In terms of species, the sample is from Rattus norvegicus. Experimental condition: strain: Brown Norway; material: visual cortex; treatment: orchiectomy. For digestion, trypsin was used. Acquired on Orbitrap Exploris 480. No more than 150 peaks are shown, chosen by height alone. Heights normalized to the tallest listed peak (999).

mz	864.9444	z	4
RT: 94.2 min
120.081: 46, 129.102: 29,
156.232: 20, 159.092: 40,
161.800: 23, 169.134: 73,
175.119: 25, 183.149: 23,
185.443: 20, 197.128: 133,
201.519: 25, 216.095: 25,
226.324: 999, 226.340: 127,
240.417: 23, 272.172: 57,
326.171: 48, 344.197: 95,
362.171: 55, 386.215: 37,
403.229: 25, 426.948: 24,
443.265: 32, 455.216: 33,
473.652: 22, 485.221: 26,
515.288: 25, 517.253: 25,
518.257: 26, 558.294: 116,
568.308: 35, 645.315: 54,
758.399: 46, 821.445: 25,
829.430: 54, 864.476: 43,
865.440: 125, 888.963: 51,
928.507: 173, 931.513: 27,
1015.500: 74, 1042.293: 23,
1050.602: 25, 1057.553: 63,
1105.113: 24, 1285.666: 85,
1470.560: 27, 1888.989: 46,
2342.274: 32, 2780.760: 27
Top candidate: NTWEILEHGKIPGSVNIPLDEVGEALQMNPR, 90%
Chemical formula: C152H242N42O48S
Theoretical neutral mass: 3455.7507 Da
Precursor mass error: -0.6 ppm
Species: Rattus norvegicus
Order not fixed by the main ion series: N1-T2, W3-I17, P18-V22, G23-E24
Fragment annotation: {"159.092": "imm(W)", "175.119": "y1", "216.095": "b2", "272.172": "y2", "386.215": "y3", "517.253": "y4", "645.315": "y5", "758.399": "y6", "829.430": "y7", "1015.500": "y9", "1888.989": "b17"}